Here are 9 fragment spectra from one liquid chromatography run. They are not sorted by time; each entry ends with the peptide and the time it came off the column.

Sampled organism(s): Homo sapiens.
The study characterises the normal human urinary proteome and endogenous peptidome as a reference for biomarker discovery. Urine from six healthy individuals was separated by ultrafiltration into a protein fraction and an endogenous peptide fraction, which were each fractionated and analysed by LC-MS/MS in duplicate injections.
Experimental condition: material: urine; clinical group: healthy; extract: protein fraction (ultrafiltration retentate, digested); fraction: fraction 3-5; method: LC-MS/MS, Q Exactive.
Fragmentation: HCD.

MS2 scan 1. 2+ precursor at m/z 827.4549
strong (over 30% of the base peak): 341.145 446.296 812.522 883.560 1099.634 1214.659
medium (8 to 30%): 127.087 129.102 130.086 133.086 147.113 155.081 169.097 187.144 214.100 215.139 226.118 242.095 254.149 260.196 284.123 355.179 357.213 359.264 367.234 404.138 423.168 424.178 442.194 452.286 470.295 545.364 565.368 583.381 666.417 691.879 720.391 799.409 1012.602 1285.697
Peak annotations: int(GP-CO) 127.087, y_1-H2O 129.102, y_1-NH3 130.086, y_1 147.113, int(GP) 155.081, int(PA) 169.097, a_2 187.144, b_2 215.139, int(GPA) 226.118, b_3-H2O 254.149, y_2 260.196, int(PAD) 284.123, int(GPAD) 341.145, int(GLVS) 357.213, y_3 359.264, int(PGLV) 367.234, y_4 446.296, y_5 545.364, y_14++ 691.879, y_15++ 720.391, y_8 812.522, y_9 883.560, y_10 1012.602, y_11 1099.634, y_12 1214.659, y_13 1285.697
Top hit: LTGPADSEAPGLVSVIK, 99%
Eluted at 33.6 min

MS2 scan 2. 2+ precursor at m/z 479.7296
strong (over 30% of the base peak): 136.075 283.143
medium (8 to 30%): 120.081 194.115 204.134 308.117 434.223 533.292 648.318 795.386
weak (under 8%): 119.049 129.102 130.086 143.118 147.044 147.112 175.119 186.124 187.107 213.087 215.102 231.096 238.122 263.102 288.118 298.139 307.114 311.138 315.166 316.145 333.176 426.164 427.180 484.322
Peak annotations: imm. F 120.081, y_1-H2O 129.102, y_1-NH3 130.086, imm. Y 136.075, y_1 147.112, y_2-H2O 186.124, y_2-NH3 187.107, y_2 204.134, int(TE-H2O) 213.087, int(DV) 215.102, int(TE) 231.096, int(FD) 263.102, a_2 283.143, int(TEG) 288.118, b_2 311.138, y_3-H2O 315.166, y_3 333.176, b_3 426.164, y_4 434.223, y_5 533.292, y_6 648.318, y_7 795.386
Top hit: YFDVTEGK, 99%
Eluted at 23.8 min

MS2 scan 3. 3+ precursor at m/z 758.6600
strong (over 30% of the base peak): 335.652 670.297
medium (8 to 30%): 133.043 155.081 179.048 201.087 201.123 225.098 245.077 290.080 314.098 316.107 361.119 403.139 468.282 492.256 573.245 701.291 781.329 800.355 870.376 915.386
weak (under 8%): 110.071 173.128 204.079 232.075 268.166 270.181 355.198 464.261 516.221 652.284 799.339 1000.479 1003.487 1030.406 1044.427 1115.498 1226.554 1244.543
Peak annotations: imm. H 110.071, imm. C(cam) 133.043, int(PG) 155.081, a_2 173.128, y_1 179.048, int(AE) 201.087, b_2 201.123, int(C(+57.02)A-CO) 204.079, int(SH) 225.098, int(C(+57.02)A) 232.075, int(DE) 245.077, int(PGL) 268.166, a_3 270.181, int(EC(+57.02)) 290.080, y_2 316.107, y_6++ 335.652, b_4 355.198, int(EC(+57.02)A) 361.119, y_3 403.139, b_5 468.282, int(PGLSH) 492.256, y_4 516.221, y_5 573.245, y_6-H2O 652.284, y_6 670.297, y_7-H2O 781.329, y_7 799.339, y_8 870.376, b_10 1000.479, y_9 1030.406, b_11 1115.498, b_12 1244.543
Top hit: LSPGLGC(+57.02)TDVDEC(+57.02)AEPGLSHC(+57.02), 90%
Eluted at 28.0 min

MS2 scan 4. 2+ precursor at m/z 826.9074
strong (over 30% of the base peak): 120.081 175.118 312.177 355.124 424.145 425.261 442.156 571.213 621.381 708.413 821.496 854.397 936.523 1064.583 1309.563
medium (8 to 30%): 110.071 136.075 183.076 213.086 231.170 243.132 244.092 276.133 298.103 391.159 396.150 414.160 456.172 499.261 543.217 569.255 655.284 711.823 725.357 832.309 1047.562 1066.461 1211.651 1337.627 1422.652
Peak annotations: imm. H 110.071, imm. F 120.081, y_1 175.118, b_2 183.076, int(QD) 244.092, int(FQ) 276.133, b_3 298.103, y_2 312.177, b_4 355.124, int(FQD) 391.159, a_5 414.160, b_5-H2O 424.145, y_3 425.261, b_5 442.156, b_6-H2O 571.213, y_5 621.381, y_6 708.413, y_7 821.496, b_8 832.309, y_8 936.523, y_9-NH3 1047.562, y_9 1064.583, y_10 1211.651
Top hit: (-17.03)-QADGSFQDLSPVIHR, 99%
Eluted at 33.0 min

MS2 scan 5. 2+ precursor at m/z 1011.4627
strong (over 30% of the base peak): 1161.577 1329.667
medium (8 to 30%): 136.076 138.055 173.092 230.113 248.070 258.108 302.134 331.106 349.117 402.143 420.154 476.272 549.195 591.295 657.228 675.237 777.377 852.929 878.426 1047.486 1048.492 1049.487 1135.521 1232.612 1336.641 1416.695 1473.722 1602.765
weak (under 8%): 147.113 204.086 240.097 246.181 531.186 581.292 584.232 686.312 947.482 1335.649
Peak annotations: y_1 147.113, int(TA) 173.092, int(AEG-H2O) 240.097, y_2 246.181, b_2 248.070, int(AEG) 258.108, int(TAE) 302.134, b_3-H2O 331.106, b_3 349.117, b_4-H2O 402.143, b_4 420.154, y_4 476.272, b_5-H2O 531.186, b_5 549.195, y_10++ 581.292, y_5 591.295, b_7-H2O 675.237, int(PSVTWD) 686.312, y_6 777.377, y_7 878.426, y_10 1161.577, y_11 1232.612, y_12 1329.667, y_13 1416.695, y_14 1473.722, y_15 1602.765
Top hit: SC(+57.02)TAEGSPAPSVTWDTEVK, 99%
Eluted at 28.9 min

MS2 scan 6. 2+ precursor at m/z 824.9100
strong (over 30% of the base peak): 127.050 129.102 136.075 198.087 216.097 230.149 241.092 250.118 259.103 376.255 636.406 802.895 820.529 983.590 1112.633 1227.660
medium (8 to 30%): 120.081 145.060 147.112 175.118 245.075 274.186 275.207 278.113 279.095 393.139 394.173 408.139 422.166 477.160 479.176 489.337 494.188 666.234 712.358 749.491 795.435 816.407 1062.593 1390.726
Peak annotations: imm. F 120.081, y_1-H2O 129.102, imm. Y 136.075, b_1 145.060, y_1 147.112, int(TK) 230.149, b_2-H2O 241.092, int(DE) 245.075, int(NY-CO) 250.118, b_2 259.103, y_2 275.207, int(NY) 278.113, int(YD) 279.095, y_3 376.255, int(NYD) 393.139, a_3 394.173, int(YDE) 408.139, b_3 422.166, int(DEYA) 479.176, y_4 489.337, y_5 636.406, b_5 666.234, y_6 749.491, prec-NH3++ 816.407, y_7 820.529, y_8 983.590, y_9 1112.633, y_10 1227.660, y_11 1390.726
Top hit: (+43.01)-TNYDEYAIFLTKK, 90%
Eluted at 38.5 min

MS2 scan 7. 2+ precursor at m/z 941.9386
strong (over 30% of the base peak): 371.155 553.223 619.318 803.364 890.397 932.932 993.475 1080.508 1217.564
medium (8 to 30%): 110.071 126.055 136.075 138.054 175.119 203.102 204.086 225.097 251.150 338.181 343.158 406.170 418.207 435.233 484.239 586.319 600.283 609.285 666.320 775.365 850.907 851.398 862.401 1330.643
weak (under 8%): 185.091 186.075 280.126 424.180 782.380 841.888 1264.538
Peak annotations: imm. H 110.071, imm. Y 136.075, y_1 175.119, int(PS) 185.091, int(HS) 225.097, int(IH) 251.150, b_3 280.126, y_2 338.181, int(PSGE) 371.155, b_5-H2O 406.170, y_3-NH3 418.207, b_5 424.180, y_3 435.233, int(PSGEI) 484.239, b_6 553.223, y_10-H2O++ 600.283, y_10++ 609.285, y_5 619.318, a_8 775.365, y_6 782.380, b_8 803.364, y_15-H2O++ 841.888, y_15++ 850.907, a_9 862.401, b_9 890.397, prec-H2O++ 932.932, y_8 993.475, y_9 1080.508, y_10 1217.564, y_11 1330.643
Top hit: (-17.03)-QAPSGEIHSPNYPSPYR, 99%
Eluted at 25.7 min

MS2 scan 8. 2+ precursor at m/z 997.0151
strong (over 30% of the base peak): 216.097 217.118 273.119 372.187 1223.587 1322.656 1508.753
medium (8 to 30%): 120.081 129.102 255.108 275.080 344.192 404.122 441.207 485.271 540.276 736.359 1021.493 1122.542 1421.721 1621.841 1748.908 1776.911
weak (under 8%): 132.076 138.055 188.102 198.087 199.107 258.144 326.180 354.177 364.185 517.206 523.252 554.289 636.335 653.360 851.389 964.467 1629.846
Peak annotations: imm. F 120.081, a_2 188.102, b_2-H2O 198.087, y_2-H2O 199.107, b_2 216.097, y_2 217.118, b_3-H2O 255.108, int(TGV) 258.144, b_3 273.119, a_4 344.192, b_4-H2O 354.177, y_3 364.185, b_4 372.187, b_5 485.271, b_6-H2O 554.289, b_7-H2O 653.360, y_6 736.359, y_7 851.389, y_8 964.467, y_9 1021.493, y_10 1122.542, y_11 1223.587, y_12 1322.656, y_13 1421.721, y_14 1508.753, y_15 1621.841, b_16 1629.846, a_17 1748.908, b_17 1776.911
Top hit: NTGVISVVTTGLDRESFPT, 99%
Eluted at 40.7 min

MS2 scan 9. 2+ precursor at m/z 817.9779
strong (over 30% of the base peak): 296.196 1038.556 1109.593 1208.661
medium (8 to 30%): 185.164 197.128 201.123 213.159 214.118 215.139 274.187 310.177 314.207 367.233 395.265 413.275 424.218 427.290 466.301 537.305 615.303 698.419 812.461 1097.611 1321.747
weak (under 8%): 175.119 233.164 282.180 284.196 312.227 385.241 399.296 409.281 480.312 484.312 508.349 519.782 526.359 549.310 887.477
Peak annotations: y_1 175.119, int(VL-CO) 185.164, b_2-H2O 197.128, int(TV) 201.123, int(VL) 213.159, b_2 215.139, y_2 274.187, int(LVA) 284.196, b_3-H2O 296.196, int(VLV) 312.227, b_3 314.207, a_4 399.296, b_4-H2O 409.281, int(TVLV) 413.275, b_4 427.290, b_5-H2O 508.349, y_9++ 519.782, b_5 526.359, y_6 698.419, y_7 812.461, y_9 1038.556, y_10 1109.593, y_11 1208.661, y_12 1321.747
Top hit: LTVLVAPENPVVEVR, 99%
Eluted at 36.2 min